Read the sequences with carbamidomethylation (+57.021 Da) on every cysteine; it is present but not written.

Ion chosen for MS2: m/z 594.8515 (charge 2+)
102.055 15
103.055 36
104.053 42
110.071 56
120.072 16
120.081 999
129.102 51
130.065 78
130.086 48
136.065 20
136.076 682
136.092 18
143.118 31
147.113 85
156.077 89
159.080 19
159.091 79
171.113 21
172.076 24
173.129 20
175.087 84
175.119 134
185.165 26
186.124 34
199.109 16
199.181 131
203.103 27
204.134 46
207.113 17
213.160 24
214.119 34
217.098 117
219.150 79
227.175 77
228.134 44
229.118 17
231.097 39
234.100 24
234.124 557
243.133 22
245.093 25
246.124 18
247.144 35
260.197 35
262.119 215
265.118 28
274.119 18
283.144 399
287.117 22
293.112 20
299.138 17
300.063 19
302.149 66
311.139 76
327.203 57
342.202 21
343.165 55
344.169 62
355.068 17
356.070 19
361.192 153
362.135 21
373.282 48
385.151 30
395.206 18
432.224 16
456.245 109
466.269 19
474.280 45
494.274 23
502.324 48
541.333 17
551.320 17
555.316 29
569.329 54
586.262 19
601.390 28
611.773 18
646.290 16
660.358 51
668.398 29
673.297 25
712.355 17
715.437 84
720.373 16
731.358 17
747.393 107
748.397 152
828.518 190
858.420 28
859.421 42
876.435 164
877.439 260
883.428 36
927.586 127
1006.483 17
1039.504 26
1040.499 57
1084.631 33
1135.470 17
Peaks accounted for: 120.081 is immonium F; 234.124 is a2; 262.119 is b2; 828.518 is y7; 361.192 is b3; 927.586 is y8; 456.245 is LNVE internal; 147.113 is y1; 715.437 is y6; 327.203 is VLN internal; 129.102 is y1-H2O; 130.086 is y1-NH3; 373.282 is y3; 502.324 is y4; 260.197 is y2; 601.390 is y5; 245.093 is b2-NH3; 342.202 is VEL internal; 102.055 is immonium E
Candidates:
- NFVLNVELIK (confident)
Modified residues: none
Monoisotopic mass: 1187.6914 Da
Share of listed intensity explained: 39%
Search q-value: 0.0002
Protein's organism: Salmo salar
Neutral mass: 1187.688 Da
Order taken from the database: N1-F2
Likely also present: FYESWLWR (2+), giving 175.119 is y1; 311.139 is b2; 474.280 is y3; 660.358 is y4; 747.393 is y5; 876.435 is y6; 1039.504 is y7

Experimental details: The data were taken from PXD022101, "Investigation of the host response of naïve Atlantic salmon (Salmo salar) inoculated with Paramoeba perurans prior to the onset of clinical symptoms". Organism(s): Salmo salar. Recorded for this sample: material: blood serum. The proteins were cleaved with trypsin. Which instrument and fragmentation? Q Exactive and HCD.